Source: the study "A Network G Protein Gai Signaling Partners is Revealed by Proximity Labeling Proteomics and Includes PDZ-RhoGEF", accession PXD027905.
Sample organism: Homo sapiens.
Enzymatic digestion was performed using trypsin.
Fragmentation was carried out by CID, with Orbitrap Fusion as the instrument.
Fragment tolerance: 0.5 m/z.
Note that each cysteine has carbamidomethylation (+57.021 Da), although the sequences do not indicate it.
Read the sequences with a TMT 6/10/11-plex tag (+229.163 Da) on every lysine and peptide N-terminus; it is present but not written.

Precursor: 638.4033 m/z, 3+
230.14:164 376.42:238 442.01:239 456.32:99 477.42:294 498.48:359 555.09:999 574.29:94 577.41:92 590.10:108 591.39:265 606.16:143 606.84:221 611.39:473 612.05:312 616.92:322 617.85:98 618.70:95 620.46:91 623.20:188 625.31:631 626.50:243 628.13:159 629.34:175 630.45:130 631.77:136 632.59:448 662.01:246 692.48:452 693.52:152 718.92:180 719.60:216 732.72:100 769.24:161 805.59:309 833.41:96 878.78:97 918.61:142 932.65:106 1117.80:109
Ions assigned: 376.42 y1, 442.01 b6(2+), 456.32 b2-NH3, 477.42 y2, 498.48 b7(2+), 555.09 b8(2+), 591.39 y3, 611.39 b9(2+), 628.13 y9-H2O(2+), 632.59 precursor-H2O(3+), 662.01 b10(2+), 692.48 y4, 693.52 y4 isotope, 718.92 b11(2+), 805.59 y5, 918.61 y6
What it could be:
* RSPALQILLTNTK, 99%
Modified residues: only the fixed ones
Molecular formula: C80[13C]8H155N21[15N]2O23
Mass error: +0.3 ppm
Intensity explained: 55%
Taxon: Homo sapiens
Order not shown by the fragments: R1-Q6